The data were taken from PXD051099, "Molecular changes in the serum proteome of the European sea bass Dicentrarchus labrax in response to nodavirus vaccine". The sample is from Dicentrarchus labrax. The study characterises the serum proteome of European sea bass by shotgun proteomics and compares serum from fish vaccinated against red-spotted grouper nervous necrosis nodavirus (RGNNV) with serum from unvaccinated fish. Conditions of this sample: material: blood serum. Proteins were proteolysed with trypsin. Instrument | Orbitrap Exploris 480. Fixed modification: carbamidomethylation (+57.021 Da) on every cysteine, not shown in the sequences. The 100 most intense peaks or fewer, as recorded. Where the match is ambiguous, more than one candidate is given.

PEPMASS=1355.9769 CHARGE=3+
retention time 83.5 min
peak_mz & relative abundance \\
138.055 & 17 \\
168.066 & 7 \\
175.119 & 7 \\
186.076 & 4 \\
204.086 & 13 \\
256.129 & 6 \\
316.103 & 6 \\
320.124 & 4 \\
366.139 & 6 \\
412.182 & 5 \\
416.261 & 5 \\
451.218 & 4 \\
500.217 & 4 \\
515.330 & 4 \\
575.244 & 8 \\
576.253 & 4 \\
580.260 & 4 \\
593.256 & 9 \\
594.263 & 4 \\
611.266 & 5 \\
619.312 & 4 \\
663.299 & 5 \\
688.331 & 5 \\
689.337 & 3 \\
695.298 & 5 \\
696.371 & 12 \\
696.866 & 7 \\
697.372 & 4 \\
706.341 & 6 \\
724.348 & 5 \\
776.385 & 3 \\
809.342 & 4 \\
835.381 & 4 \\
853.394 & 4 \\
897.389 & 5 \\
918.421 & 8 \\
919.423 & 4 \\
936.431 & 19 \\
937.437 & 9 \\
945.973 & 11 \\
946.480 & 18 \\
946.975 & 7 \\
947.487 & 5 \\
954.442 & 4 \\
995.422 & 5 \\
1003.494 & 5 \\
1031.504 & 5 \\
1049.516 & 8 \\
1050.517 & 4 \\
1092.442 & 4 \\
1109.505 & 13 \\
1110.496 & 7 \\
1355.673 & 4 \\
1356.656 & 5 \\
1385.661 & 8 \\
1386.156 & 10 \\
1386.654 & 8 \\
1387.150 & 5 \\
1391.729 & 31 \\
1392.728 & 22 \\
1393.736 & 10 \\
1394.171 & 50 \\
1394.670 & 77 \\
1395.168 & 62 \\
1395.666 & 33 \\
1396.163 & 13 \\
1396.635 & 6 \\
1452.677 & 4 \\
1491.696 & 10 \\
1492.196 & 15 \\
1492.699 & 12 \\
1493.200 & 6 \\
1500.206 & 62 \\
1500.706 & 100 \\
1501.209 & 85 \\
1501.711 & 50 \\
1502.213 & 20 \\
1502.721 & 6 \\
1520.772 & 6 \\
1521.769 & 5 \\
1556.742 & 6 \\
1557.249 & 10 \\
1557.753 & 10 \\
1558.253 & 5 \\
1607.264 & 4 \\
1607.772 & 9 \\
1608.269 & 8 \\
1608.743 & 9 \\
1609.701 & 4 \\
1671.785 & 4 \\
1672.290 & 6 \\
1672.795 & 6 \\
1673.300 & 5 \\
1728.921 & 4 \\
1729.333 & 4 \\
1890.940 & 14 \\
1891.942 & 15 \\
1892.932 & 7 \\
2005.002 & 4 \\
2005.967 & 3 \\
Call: SSVSSYLETIPDPQQENWNPCLEPGKYSNTEVLQR
Match confidence: 99%
Other candidates: none found
Chemical formula: C176H269N47O62S
Calculated mass: 4064.9062 Da
Precursor mass error: +0.7 ppm
Intensity explained: 80%
Bond coverage: 13 of 34
Measured neutral mass: 4064.909 Da
Residues the ladder does not order: S1-Y6, P11-D12, P13-W18, P20-L22, P24-E31, L33-Q34
What each peak is:
175.119: y(1)
256.129: b(3)-H2O
416.261: y(3)
451.218: int. SSYL
500.217: int. PCLE
515.330: y(4)
593.256: b(6)-H2O
594.263: b(6)-H2O 13C
611.266: b(6)
695.298: int. PDPQQE
696.371: y(12)++
696.866: y(12)++ 13C
697.372: y(12)++ 13C2
706.341: b(7)-H2O
724.348: b(7)
835.381: b(8)-H2O
853.394: b(8)
936.431: b(9)-H2O
937.437: b(9)-H2O 13C
945.973: y(16)++
946.480: y(16)++ 13C
946.975: y(16)++ 13C2
954.442: b(9)
1049.516: b(10)-H2O
1050.517: b(10)-H2O 13C
1385.661: y(23)-NH3++
1386.156: y(23)-NH3++ 13C
1386.654: y(23)-NH3++ 13C2
1387.150: y(23)-NH3++ 13C3
1391.729: y(12)
1392.728: y(12) 13C
1393.736: y(12) 13C2
1394.171: y(23)++
1394.670: y(23)++ 13C
1395.168: y(23)++ 13C2
1395.666: y(23)++ 13C3
1491.696: y(25)-NH3++
1492.196: y(25)-NH3++ 13C
1492.699: y(25)-NH3++ 13C2
1493.200: y(25)-NH3++ 13C3
1500.206: y(25)++
1500.706: y(25)++ 13C
1501.209: y(25)++ 13C2
1501.711: y(25)++ 13C3
1520.772: y(13)
1521.769: y(13) 13C
1556.742: y(26)++
1557.249: y(26)++ 13C
1557.753: y(26)++ 13C2
1558.253: y(26)++ 13C3
1607.264: y(27)++
1607.772: y(27)++ 13C
1608.269: y(27)++ 13C2
1671.785: y(28)++
1672.290: y(28)++ 13C
1672.795: y(28)++ 13C2
1673.300: y(28)++ 13C3
1890.940: y(16)
1891.942: y(16) 13C
1892.932: y(16) 13C2
2005.002: y(17)